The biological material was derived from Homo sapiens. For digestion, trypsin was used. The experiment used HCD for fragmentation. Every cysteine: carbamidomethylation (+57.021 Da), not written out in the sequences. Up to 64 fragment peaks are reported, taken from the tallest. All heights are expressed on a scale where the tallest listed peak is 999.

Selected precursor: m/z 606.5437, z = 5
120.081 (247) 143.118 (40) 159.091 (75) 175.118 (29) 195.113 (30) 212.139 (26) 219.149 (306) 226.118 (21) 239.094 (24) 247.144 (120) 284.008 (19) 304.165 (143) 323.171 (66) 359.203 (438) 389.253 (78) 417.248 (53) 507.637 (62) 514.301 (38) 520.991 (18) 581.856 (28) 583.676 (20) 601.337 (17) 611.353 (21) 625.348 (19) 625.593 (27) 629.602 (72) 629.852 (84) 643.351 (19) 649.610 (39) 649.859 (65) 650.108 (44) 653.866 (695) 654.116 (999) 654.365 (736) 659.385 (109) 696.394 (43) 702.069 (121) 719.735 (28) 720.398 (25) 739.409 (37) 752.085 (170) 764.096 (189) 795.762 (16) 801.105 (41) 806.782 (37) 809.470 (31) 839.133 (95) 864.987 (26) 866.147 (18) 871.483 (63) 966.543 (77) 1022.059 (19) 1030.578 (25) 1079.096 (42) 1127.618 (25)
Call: FVGLPPQWQNILDTLRRPKPVVDPSR
Estimated confidence: fairly high, 90%
Runners-up: none in contention
Molecular formula: C139H222N40O36
Precursor error: +1.7 ppm
Taxon: Homo sapiens
Neutral mass: 3027.682 Da
Explained peaks: 120.08 (immonium F) | 159.09 (immonium W) | 175.12 (y1) | 195.11 (internal PP) | 219.15 (a2) | 226.12 (internal PQ) | 247.14 (b2) | 304.17 (b3) | 323.17 (internal PPQ) | 359.20 (y3) | 389.25 (a4) | 417.25 (b4) | 507.64 (y13^3) | 514.30 (b5) | 583.68 (y15^3) | 611.35 (b6) | 659.39 (y17^3) | 702.07 (y18^3) | 739.41 (b7) | 764.10 (y19^3) | 806.78 (y20^3) | 839.13 (y21^3) | 871.48 (y22^3)